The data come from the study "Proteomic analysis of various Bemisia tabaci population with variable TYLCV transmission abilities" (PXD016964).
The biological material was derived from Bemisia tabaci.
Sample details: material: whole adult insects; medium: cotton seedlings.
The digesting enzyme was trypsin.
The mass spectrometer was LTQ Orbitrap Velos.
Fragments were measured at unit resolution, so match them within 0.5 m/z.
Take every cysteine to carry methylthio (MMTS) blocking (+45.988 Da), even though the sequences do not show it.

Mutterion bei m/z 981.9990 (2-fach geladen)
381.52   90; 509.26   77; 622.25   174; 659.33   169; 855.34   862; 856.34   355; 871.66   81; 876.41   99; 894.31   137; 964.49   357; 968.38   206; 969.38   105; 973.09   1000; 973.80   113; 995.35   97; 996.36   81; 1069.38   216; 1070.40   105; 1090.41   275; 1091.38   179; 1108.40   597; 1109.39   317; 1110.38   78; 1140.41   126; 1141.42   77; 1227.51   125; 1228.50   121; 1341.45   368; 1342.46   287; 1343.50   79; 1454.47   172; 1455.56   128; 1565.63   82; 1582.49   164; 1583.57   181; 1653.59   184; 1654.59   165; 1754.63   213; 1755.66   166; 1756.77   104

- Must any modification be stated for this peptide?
  No, none to report.

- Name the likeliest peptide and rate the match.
  HATAQINSATLPVYDAYK
P(correct): 99%

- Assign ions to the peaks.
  {"973.09": "prec-H2O²⁺", "855.34": "y7", "1108.40": "b11", "1341.45": "y12", "856.34": "y7 isotope", "1109.39": "b11 isotope", "1342.46": "y12 isotope", "1090.41": "b11-H2O", "1069.38": "y9", "1754.63": "y16", "968.38": "y8", "1653.59": "y15 or b16", "622.25": "b6", "1454.47": "y13", "659.33": "y5", "1755.66": "y16 isotope", "1582.49": "b15 or y14", "894.31": "b9", "1455.56": "y13 isotope", "1140.41": "y10", "1227.51": "y11", "1228.50": "y11 isotope", "973.80": "prec-NH3²⁺", "1070.40": "y9 isotope", "969.38": "y8 isotope", "876.41": "b9-H2O", "995.35": "b10", "1565.63": "b15-NH3 or y14-NH3", "1141.42": "y10 isotope", "509.26": "b5"}